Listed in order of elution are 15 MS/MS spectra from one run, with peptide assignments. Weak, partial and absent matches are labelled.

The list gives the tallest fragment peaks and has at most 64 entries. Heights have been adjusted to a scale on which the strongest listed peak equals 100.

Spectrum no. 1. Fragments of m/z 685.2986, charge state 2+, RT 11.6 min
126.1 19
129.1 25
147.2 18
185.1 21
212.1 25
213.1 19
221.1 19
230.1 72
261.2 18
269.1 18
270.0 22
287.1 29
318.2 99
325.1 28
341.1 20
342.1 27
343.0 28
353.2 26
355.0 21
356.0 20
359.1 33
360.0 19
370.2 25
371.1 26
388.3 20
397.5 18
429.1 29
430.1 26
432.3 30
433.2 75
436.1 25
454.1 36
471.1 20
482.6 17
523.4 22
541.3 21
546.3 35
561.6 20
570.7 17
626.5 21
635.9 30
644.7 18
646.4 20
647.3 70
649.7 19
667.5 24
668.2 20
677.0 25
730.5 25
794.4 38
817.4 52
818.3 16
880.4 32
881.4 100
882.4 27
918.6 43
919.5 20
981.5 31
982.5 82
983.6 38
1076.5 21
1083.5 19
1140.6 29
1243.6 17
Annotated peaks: none
Suggested sequence: unknown

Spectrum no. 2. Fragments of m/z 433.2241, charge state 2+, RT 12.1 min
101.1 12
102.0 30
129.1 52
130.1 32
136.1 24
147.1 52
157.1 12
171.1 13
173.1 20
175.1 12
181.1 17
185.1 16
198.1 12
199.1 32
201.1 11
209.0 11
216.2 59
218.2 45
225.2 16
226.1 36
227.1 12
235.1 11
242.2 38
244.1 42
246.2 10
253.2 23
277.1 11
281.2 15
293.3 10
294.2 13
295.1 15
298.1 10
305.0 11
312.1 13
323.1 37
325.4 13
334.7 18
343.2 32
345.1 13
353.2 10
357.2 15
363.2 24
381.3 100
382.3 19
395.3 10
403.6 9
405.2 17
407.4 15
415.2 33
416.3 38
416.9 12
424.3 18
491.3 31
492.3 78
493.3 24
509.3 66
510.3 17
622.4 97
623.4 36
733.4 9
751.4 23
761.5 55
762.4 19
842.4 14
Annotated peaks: 147.1 is y1, 218.2 is y2, 381.3 is y3, 509.3 is y4, 622.4 is y5, 751.4 is y6, 244.1 is b2, 357.2 is b3, 129.1 is y1-H2O, 363.2 is y3-H2O, 733.4 is y6-H2O, 226.1 is b2-H2O, 216.2 is a2, 424.3 is p-H2O(2+), 136.1 is immonium Y, 382.3 is y3 13C, 510.3 is y4 13C, 623.4 is y5 13C
Suggested sequence: NELQYAK
Conf.: secure, 98%

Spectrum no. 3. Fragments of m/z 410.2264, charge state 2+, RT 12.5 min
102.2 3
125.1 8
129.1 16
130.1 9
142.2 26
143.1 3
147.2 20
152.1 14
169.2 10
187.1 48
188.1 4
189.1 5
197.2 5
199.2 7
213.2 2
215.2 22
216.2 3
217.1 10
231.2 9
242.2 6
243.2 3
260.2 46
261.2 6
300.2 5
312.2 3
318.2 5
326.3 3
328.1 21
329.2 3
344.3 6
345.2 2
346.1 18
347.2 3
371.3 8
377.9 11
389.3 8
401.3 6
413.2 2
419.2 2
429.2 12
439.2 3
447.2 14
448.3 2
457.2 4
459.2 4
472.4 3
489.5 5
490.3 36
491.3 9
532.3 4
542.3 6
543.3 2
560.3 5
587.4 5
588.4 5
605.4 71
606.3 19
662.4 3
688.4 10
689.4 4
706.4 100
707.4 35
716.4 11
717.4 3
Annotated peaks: 147.2 is y1, 260.2 is y2, 389.3 is y3, 490.3 is y4, 605.4 is y5, 706.4 is y6, 215.2 is b2, 560.3 is b5, 129.1 is y1-H2O, 242.2 is y2-H2O, 371.3 is y3-H2O, 472.4 is y4-H2O, 587.4 is y5-H2O, 688.4 is y6-H2O, 197.2 is b2-H2O, 312.2 is b3-H2O, 413.2 is b4-H2O, 542.3 is b5-H2O, 187.1 is a2, 532.3 is a5, 491.3 is y4 13C, 543.3 is b5-H2O 13C, 606.3 is y5 13C, 707.4 is y6 13C
Suggested sequence: LTDTELK
Conf.: secure, 99%

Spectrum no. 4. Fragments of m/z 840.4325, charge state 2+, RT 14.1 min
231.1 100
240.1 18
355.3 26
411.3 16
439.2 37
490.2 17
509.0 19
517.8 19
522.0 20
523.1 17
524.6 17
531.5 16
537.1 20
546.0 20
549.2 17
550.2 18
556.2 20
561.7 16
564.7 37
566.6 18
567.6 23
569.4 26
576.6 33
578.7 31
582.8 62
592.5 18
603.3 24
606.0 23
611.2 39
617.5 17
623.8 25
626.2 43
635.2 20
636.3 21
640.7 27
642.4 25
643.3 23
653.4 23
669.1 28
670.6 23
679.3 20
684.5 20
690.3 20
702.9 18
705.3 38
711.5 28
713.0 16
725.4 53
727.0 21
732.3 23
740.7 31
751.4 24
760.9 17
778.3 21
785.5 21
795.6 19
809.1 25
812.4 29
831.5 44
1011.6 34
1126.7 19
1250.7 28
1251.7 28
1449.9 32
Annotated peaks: none
Suggested sequence: no reliable match

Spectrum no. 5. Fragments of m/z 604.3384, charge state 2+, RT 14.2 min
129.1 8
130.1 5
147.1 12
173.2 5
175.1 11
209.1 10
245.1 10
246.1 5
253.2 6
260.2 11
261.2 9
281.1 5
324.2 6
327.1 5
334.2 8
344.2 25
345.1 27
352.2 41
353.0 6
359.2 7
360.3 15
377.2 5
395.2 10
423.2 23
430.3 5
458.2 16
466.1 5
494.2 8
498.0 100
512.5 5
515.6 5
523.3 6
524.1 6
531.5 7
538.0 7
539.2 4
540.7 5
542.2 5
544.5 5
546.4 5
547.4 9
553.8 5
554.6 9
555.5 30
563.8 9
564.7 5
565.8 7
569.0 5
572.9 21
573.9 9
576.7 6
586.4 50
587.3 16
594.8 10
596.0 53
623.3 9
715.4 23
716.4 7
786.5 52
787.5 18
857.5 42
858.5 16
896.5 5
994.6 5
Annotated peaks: none
Suggested sequence: none found

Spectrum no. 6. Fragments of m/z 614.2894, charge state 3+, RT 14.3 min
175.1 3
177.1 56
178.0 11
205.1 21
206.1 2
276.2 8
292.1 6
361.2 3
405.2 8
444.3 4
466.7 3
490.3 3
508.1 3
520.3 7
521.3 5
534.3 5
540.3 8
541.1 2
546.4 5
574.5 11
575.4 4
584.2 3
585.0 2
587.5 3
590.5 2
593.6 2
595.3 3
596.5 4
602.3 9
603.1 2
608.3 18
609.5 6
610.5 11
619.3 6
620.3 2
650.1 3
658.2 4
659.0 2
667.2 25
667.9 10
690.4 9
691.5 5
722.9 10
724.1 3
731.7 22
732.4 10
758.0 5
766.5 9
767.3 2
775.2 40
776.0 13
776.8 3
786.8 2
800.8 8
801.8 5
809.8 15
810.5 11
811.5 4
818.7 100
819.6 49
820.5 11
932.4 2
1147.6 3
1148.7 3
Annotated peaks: none
Suggested sequence: unknown

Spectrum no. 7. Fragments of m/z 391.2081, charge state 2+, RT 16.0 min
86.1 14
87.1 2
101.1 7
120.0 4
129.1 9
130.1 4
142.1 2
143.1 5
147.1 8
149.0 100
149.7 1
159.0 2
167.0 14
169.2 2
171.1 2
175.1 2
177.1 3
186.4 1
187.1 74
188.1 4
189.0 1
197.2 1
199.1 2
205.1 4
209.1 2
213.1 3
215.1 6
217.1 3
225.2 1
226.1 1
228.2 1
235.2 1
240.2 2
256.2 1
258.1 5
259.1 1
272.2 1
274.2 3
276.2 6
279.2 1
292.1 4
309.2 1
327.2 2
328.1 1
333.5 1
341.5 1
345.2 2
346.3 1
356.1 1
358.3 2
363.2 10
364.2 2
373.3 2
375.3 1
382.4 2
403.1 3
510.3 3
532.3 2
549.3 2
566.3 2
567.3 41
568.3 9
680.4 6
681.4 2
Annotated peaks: 147.1 is y1, 276.2 is y2, 363.2 is y3, 510.3 is y4, 567.3 is y5, 680.4 is y6, 215.1 is b2, 129.1 is y1-H2O, 258.1 is y2-H2O, 549.3 is y5-H2O, 187.1 is a2, 86.1 is immonium L/I, 120.0 is immonium F, 364.2 is y3 13C, 568.3 is y5 13C, 681.4 is y6 13C
Suggested sequence: TLGFSEK
Conf.: secure, 98%

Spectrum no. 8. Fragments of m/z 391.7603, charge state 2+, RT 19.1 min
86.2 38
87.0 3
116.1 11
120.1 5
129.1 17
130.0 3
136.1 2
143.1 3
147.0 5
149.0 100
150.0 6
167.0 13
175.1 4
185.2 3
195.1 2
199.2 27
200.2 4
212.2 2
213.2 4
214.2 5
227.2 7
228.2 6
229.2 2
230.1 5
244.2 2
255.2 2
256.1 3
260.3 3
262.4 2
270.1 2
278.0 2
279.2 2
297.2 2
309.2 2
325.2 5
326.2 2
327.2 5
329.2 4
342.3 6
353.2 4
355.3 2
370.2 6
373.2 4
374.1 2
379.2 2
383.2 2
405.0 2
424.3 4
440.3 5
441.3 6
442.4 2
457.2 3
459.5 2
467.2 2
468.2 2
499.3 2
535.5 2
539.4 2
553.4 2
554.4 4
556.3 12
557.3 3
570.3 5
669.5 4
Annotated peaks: 116.1 is y1, 230.1 is y2, 329.2 is y3, 457.2 is y4, 556.3 is y5, 669.5 is y6, 227.2 is b2, 539.4 is y5-NH3, 199.2 is a2, 557.3 is y5 13C
Suggested sequence: IIVKVNP
Conf.: probable, 90%

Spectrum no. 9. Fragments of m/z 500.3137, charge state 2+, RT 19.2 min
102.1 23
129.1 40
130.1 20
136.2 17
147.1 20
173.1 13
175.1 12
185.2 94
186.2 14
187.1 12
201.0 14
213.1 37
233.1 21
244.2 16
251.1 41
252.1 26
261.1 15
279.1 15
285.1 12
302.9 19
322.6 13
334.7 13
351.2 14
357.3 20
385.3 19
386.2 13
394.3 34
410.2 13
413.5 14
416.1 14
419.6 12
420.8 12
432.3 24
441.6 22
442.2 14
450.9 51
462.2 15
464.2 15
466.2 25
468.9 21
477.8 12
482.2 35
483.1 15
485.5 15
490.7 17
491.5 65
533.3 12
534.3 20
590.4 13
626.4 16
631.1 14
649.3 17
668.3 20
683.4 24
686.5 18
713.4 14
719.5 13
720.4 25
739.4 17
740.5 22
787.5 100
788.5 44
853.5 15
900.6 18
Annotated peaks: none
Suggested sequence: not identified

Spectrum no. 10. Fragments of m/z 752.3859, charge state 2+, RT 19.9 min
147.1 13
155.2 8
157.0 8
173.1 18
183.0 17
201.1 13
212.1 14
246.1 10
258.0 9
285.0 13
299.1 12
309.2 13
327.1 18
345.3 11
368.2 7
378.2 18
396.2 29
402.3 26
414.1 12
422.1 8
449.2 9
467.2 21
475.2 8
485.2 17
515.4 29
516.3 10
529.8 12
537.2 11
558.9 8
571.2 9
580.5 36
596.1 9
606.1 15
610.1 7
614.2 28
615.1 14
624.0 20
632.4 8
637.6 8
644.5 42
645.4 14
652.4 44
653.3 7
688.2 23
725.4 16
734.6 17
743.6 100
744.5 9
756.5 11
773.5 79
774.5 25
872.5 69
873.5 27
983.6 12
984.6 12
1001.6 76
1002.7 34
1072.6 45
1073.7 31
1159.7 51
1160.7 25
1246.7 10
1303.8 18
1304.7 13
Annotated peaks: 147.1 is y1, 246.1 is y2, 402.3 is y3, 515.4 is y4, 644.5 is y5, 773.5 is y6, 872.5 is y7, 1001.6 is y8, 1072.6 is y9, 1159.7 is y10, 580.5 is y10(2+), 1246.7 is y11, 624.0 is y11(2+), 1303.8 is y12, 652.4 is y12(2+), 688.2 is y13(2+), 201.1 is b2, 258.0 is b3, 345.3 is b4, 632.4 is b7, 756.5 is y6-NH3, 183.0 is b2-H2O, 327.1 is b4-H2O, 485.2 is b6-H2O, 614.2 is b7-H2O, 173.1 is a2, 475.2 is a6, 743.6 is p-H2O(2+), 516.3 is y4 13C, 615.1 is b7-H2O 13C, 645.4 is y5 13C, 774.5 is y6 13C, 873.5 is y7 13C, 1002.7 is y8 13C, 1073.7 is y9 13C, 1160.7 is y10 13C, 1304.7 is y12 13C
Suggested sequence: EAGSSAEVEELRVK
Conf.: secure, 99%

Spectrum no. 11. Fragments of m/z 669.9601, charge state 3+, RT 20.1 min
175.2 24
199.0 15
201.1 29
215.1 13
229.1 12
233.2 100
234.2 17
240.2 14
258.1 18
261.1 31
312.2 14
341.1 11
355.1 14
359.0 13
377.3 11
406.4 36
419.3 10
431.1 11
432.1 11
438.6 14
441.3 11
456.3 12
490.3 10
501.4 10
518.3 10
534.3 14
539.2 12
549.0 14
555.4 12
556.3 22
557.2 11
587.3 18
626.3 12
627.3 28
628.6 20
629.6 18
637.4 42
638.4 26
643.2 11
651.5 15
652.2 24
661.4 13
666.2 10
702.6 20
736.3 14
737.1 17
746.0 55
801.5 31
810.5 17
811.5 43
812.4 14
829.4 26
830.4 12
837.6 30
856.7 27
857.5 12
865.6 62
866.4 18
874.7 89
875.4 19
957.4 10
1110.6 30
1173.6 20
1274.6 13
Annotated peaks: none
Suggested sequence: no peptide assigned

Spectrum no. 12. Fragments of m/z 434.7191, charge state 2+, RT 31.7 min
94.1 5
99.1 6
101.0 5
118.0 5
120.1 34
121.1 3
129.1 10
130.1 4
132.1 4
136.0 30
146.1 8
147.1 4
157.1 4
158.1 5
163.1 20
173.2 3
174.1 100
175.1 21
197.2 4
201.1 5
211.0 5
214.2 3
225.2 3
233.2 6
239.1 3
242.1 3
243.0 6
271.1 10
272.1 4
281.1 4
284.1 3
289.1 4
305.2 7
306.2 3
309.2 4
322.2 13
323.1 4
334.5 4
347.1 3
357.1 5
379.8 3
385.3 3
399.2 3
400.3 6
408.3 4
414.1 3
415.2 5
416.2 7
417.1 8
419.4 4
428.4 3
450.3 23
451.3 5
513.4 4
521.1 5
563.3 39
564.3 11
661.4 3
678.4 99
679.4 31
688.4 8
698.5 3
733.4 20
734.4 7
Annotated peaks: none
Suggested sequence: unassigned

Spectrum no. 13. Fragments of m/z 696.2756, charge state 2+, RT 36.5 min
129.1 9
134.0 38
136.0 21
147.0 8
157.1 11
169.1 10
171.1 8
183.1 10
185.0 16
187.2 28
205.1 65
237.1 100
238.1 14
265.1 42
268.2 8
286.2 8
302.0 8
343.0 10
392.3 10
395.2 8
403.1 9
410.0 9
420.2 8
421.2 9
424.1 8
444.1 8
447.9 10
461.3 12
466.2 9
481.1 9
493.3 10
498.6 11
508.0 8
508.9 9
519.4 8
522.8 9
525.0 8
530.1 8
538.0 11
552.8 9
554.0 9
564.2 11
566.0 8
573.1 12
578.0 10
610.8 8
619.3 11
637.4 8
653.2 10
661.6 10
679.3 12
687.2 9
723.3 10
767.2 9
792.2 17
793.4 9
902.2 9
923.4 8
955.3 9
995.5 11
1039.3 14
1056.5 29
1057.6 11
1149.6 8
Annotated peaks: none
Suggested sequence: no reliable match

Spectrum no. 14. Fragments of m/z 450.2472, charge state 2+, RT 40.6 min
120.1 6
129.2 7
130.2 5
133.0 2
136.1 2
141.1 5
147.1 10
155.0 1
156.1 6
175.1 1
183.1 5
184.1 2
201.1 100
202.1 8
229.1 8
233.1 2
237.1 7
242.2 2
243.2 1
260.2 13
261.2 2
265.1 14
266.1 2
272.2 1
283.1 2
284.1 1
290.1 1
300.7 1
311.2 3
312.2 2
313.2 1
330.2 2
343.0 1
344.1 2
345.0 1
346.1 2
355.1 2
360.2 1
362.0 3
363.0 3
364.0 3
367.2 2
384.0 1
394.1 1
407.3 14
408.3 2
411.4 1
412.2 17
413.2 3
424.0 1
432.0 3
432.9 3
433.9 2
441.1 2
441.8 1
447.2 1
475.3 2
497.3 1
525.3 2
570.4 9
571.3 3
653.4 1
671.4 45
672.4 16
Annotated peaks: 147.1 is y1, 260.2 is y2, 407.3 is y3, 570.4 is y4, 671.4 is y5, 229.1 is b2, 129.2 is y1-H2O, 242.2 is y2-H2O, 201.1 is a2, 120.1 is immonium F, 136.1 is immonium Y, 408.3 is y3 13C, 571.3 is y4 13C, 672.4 is y5 13C
Suggested sequence: DITYFLK
Conf.: probable, 85%

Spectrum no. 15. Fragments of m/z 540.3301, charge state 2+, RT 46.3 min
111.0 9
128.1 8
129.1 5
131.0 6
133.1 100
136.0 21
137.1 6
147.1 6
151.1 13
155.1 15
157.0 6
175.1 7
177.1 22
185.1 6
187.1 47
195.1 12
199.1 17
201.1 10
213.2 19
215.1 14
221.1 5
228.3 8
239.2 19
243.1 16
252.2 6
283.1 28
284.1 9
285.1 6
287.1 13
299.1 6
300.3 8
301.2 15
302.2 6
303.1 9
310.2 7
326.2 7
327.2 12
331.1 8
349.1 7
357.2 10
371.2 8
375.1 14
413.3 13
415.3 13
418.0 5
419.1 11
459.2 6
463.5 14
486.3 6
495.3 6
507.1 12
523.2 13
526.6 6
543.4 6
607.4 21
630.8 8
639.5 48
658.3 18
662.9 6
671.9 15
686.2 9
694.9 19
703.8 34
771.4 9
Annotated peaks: none
Suggested sequence: unassigned

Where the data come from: Cell pellets lysed in SDS/DTT buffer at 60 °C, TCA/acetone precipitation, filter-aided sample preparation with Trypsin/LysC digestion; 2D-LC-MS/MS, label-free, on an Orbitrap instrument. The sample: organism: Ruminiclostridium cellulolyticum + Desulfovibrio vulgaris + Methanospirillum hungatei + Methanosaeta concilii; strain: H10 + Hildenborough + JF-1 + GP6; material: cells (quad-culture cell pellet); medium: modified VM medium with 10 g/L cellulose. The enzyme used for digestion was trypsin. Acquired on LTQ Orbitrap Elite with HCD. Fragment masses are of low resolution, good to about 0.5 m/z.